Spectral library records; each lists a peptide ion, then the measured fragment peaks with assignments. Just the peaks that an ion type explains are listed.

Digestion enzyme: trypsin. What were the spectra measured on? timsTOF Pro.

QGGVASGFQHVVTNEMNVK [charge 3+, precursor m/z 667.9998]
    491.266/33 <y_4>
    525.756/32 <b_11-H2O^2>
    649.831/20 <y_11^2>
    650.331/22 <y_11^2+i>
    747.367/19 <b_15-H2O^2>
    751.878/30 <y_13^2>
    795.390/34 <y_14^2>
    814.380/48 <b_9-H2O>
    822.402/37 <y_15-NH3^2>
    835.405/64 <y_7>
    908.957/22 <y_17^2>
    934.469/28 <y_8>
    1033.540/32 <y_9>
    1170.597/44 <y_10>
    1589.773/92 <y_14>
    1660.818/100 <y_15>
Confidence: 0.99

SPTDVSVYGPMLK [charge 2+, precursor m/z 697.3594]
    545.314/59 <y_5>
    686.338/62 <b_7>
    708.377/100 <y_6>
    993.557/36 <y_9>
    1108.574/65 <y_10>
    1109.582/71 <y_10+i>
    1209.626/37 <y_11>
Confidence: 0.99

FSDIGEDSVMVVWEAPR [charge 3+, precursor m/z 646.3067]
    255.147/7 <y_2-NH3>
    343.205/10 <y_3>
    350.137/4 <b_3>
    389.129/5 <internal-GEDS>
    472.250/26 <y_4>
    649.282/8 <b_6>
    658.326/100 <y_5>
    757.397/46 <y_6>
    764.311/16 <b_7>
    833.329/17 <b_8-H2O>
    856.465/37 <y_7>
    932.399/5 <b_9-H2O>
    950.410/18 <b_9>
    987.505/25 <y_8>
Confidence: 0.99